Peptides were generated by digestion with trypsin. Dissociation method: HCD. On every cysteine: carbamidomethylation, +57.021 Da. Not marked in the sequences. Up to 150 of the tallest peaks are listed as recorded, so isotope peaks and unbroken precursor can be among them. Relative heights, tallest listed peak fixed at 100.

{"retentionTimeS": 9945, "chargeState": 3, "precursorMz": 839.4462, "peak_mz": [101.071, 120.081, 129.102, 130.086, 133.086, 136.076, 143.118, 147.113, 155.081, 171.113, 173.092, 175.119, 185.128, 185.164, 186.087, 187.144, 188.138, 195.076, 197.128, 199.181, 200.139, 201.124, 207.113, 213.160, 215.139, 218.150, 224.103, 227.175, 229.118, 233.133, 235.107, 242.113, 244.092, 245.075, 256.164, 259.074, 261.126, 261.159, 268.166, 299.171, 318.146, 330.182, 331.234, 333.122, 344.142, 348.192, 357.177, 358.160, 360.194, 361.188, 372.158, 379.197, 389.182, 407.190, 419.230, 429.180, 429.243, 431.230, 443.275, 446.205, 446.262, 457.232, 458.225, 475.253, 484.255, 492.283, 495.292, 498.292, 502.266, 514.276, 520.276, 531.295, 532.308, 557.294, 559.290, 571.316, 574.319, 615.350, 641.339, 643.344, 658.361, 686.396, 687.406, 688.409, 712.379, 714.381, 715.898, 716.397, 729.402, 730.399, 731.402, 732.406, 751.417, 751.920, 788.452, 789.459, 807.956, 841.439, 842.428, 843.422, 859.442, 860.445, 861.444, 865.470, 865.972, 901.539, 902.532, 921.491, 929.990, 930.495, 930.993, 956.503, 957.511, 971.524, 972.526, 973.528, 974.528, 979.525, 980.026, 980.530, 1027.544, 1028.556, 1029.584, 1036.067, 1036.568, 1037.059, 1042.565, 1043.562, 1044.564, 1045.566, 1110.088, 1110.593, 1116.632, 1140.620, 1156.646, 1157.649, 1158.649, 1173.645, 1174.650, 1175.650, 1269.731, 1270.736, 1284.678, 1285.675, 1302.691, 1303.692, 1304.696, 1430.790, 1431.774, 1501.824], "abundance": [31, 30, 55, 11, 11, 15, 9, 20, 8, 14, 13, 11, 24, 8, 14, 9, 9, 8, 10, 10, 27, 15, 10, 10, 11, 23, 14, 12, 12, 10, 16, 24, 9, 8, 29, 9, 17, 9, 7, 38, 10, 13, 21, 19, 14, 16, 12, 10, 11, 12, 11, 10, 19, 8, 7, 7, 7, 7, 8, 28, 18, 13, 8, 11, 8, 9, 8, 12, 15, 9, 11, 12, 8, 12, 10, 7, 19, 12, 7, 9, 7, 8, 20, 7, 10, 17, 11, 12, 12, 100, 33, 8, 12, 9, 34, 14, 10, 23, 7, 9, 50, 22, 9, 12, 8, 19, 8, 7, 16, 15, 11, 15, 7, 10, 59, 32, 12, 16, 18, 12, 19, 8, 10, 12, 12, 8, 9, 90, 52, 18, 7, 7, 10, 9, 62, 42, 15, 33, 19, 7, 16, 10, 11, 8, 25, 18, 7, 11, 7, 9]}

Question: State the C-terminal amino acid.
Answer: It is lysine (K).

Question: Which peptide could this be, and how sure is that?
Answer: LGQM[+15.9949]LVEDIAKEGSQLTLQDLAK (near certain, 99%)

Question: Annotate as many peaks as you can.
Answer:
101.07,Q immonium
129.10,y1-18
130.09,y1-17
143.12,a2
147.11,y1
171.11,b2
200.14,y2-18
201.12,y2-17
218.15,y2
299.17,b3
331.23,y3
333.12,internal GQM[+15.9949]
344.14,internal VED
357.18,internal LQD
358.16,internal EDI
360.19,internal M[+15.9949]LV
389.18,internal QM[+15.9949]L
429.18,b4-17
446.21,b4
446.26,y4
457.23,internal LVED
458.23,internal TLQD
495.29,b5-64
531.30,a5
557.29,y5-17
559.29,b5
574.32,y5
658.36,b6
687.41,y6
688.41,y6 13C
715.90,y13(2+)
716.40,y13(2+) 13C
751.42,y14(2+)
751.92,y14(2+) 13C
788.45,y7
789.46,y7 13C
807.96,y15(2+)
865.47,y16(2+)
865.97,y16(2+) 13C
901.54,y8
929.99,y17(2+)
930.50,y17(2+) 13C
930.99,y17(2+) 13C2
979.53,y18(2+)
980.03,y18(2+) 13C
980.53,y18(2+) 13C2
1029.58,y9
1036.07,y19(2+)
1036.57,y19(2+) 13C
1116.63,y10
1173.65,y11
1174.65,y11 13C
1175.65,y11 13C2
1284.68,y12-18
1285.68,y12-18 13C
1302.69,y12
1303.69,y12 13C
1304.70,y12 13C2
1430.79,y13
1501.82,y14

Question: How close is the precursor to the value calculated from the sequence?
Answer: Taking 839.4474 as the calculated m/z, the error equals -1.4 ppm.